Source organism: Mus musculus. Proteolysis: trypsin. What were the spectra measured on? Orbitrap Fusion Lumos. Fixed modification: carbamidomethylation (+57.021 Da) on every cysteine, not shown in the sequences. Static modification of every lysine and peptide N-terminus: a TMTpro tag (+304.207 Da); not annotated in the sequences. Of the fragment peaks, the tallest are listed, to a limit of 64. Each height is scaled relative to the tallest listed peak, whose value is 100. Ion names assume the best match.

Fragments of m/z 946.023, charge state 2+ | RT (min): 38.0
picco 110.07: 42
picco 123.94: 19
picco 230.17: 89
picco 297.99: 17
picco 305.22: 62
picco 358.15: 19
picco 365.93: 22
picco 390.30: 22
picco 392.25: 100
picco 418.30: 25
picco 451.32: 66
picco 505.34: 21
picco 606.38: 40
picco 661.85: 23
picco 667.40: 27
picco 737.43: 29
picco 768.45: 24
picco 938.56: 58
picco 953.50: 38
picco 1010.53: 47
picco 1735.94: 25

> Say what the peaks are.
451.32 (y1+) | 667.40 (y3+) | 768.45 (y4+) | 938.56 (y6+) | 392.25 (b1+) | 505.34 (b2+) | 606.38 (b3+) | 737.43 (b4+) | 953.50 (b6+) | 1010.53 (b7+) | 305.22 (cleaved tag)

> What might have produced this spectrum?
SITMTDGLTTDK
Match confidence: high

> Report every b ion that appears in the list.
b1, b2, b3, b4, b6 and b7.